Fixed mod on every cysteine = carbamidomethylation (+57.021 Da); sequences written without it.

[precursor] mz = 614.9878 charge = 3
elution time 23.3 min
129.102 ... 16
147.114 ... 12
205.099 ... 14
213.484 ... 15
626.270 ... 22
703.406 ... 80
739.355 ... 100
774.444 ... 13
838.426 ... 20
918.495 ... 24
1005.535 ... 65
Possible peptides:
  TMGHAGAIVSGSAGTAQAKK (0.90)
Chemical formula: C76H131N25O26S
Mass error: -0.1 ppm
Intensity explained: 96%
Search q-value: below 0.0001
Precursor neutral mass: 1841.942 Da
Order not shown by the fragments: T1-A7, G11-S12, G14-K19
Fragment matches:
* 129.10 = y1-H2O
* 147.11 = y1
* 205.10 = a2
* 626.27 = b7
* 703.41 = y7
* 739.36 = b8
* 774.44 = y8
* 838.43 = b9
* 918.50 = y10
* 1005.54 = y11

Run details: The sample material stems from Microbacterium sp. Proteins separated briefly by SDS-PAGE, excised as polyacrylamide bands, trypsin-digested; peptides analysed by nanoLC-MS/MS on a Q Exactive HF with a 180-min gradient. The sample: strain: Viu2A. Proteolysis was carried out with trypsin. Note that the instrument was Q Exactive HF.